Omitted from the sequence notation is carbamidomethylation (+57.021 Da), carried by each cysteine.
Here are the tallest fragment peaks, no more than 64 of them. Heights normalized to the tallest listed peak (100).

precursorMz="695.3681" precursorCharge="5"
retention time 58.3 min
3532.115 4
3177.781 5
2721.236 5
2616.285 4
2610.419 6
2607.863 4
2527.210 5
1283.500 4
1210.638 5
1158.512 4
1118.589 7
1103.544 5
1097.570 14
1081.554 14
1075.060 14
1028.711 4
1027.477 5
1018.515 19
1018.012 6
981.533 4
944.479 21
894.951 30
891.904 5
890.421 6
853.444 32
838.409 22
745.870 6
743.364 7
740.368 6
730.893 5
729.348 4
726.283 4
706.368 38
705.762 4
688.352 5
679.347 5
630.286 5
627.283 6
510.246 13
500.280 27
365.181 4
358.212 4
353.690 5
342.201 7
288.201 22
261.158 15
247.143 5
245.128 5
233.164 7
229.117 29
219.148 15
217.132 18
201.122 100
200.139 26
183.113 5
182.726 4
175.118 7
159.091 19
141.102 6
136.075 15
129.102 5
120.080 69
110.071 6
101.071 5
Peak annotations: 175.118 -> y1 +R; 510.246 -> y4 +FMG; 706.368 -> y6 +PV; 353.690 -> y6 2+; 853.444 -> y7 +F; 981.533 -> y8 +K; 1118.589 -> y9 +H; 838.409 -> y13 2+; 894.951 -> y14 2+ +L; 944.479 -> y15 2+ +V; 1018.012 -> y16 2+ +F; 229.117 -> b2 +N(deam)L; 342.201 -> b3 +L; 1081.554 -> b9; 679.347 -> y11-NH3 2+; 201.122 -> a2; 217.132 -> int(PF-CO); 219.148 -> int(FV-CO); 233.164 -> int(IF-CO); 245.128 -> int(PF); 247.143 -> int(FV); 261.158 -> int(IF); 358.212 -> int(PFL); 101.071 -> imm Q; 110.071 -> imm H; 120.080 -> imm F; 159.091 -> imm W
Top candidate: N(deam)LLIFHVDQPFLFVLWDQQHKFPVFMGR
Assignment confidence: fairly confident
Other candidates: none
Mods: deamidation on N1
Molecular formula: C169H242N40O38S
Precursor error: +2.5 ppm
Explained intensity: 64%
From protein: Serpin family G member 1 (SERPING1, F7CZW9)
Protein positions: 535-562
Protein's organism: Equus caballus
Stretches of unproven order: N1-L2, I4-Q9, P10-L12, W16-Q19, P23-V24, F25-G27

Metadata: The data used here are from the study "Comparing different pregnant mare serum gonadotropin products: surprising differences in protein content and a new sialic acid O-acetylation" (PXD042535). Source organism: Equus caballus. The study compares the protein composition and the site-specific N-glycosylation of four commercial pregnant mare serum gonadotropin (equine chorionic gonadotropin) products by proteomics. Each product is one run, analysed for protein identification and glycopeptides. Digestion was done with trypsin. Spectra were acquired on Q Exactive.